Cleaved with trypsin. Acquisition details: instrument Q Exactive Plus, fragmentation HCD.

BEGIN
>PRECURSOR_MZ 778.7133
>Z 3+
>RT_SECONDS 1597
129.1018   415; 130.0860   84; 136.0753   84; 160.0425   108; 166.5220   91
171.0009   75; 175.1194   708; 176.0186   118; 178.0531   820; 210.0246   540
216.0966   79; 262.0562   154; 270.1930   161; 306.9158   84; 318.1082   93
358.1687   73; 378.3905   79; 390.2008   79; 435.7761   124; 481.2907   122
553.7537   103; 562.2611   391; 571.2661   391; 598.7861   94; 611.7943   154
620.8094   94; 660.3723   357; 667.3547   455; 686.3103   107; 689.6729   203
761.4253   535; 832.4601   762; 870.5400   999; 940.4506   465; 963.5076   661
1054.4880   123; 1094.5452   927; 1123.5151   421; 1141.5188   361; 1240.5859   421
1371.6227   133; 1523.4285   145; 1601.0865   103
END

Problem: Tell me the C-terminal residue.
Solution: R, arginine.

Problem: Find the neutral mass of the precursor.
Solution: Mass (neutral) 2333.118 Da, computed as (m/z − 1.00728) × 3.

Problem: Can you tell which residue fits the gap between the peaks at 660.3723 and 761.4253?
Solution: Gap: 101.0530 | Match: threonine (T) | Residue mass: 101.0477

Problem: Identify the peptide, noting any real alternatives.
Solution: RLPNADGTDNSVMMATSQAAKR
Estimated confidence: firm

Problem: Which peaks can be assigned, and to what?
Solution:
m/z 175.12: y1
m/z 216.10: internal SQ
m/z 270.19: b2
m/z 481.29: b4
m/z 562.26: b11-H2O(2+)
m/z 571.27: b11(2+)
m/z 611.79: b12-H2O(2+)
m/z 620.81: b12(2+)
m/z 660.37: y6
m/z 667.35: b6
m/z 686.31: b13(2+)
m/z 761.43: y7
m/z 832.46: y8
m/z 940.45: b9
m/z 963.51: y9
m/z 1054.49: b10
m/z 1094.55: y10
m/z 1123.52: b11-H2O
m/z 1141.52: b11
m/z 1240.59: b12
m/z 1371.62: b13

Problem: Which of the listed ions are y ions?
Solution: y1, y6, y7, y8, y9 and y10.

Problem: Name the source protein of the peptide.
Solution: Nuclear pore complex protein DDB_G0274915 (DDB_G0274915, Q555D2), residues 362 to 383.

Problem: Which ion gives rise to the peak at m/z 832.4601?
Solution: The ion y8 accounts for m/z 832.4601: the last 8 residues (ATSQAAKR), charge 1+.